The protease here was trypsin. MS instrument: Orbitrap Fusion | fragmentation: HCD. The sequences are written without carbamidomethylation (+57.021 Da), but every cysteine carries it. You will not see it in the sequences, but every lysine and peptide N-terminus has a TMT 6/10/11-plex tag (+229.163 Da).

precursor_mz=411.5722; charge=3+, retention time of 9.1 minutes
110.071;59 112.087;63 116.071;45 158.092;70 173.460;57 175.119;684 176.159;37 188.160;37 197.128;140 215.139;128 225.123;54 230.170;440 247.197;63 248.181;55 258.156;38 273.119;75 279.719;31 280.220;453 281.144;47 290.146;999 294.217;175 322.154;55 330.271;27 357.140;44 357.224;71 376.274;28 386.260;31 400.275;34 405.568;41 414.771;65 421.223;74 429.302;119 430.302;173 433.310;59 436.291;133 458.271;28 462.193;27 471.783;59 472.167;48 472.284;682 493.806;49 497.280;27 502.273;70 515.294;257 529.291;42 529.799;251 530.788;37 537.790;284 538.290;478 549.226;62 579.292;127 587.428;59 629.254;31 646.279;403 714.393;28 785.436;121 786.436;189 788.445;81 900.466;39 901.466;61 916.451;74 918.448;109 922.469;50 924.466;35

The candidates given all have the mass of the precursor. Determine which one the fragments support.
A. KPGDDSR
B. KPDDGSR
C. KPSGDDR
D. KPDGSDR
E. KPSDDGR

Best fit: C

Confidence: secure
Ion assignments: 112.087 Imm-R-NH3, 158.092 y1-NH3, 175.119 y1, 230.170 cleaved tag, 273.119 y2-NH3, 290.146 y2, 294.217 b1²⁺, 357.140 int PSGD, 386.260 b3²⁺, 405.568 p-H2O³⁺, 414.771 b4²⁺, 462.193 y4, 472.167 int PSGDD, 472.284 b5²⁺, 529.799 b6²⁺, 549.226 y5, 587.428 b1, 629.254 y6-NH3, 646.279 y6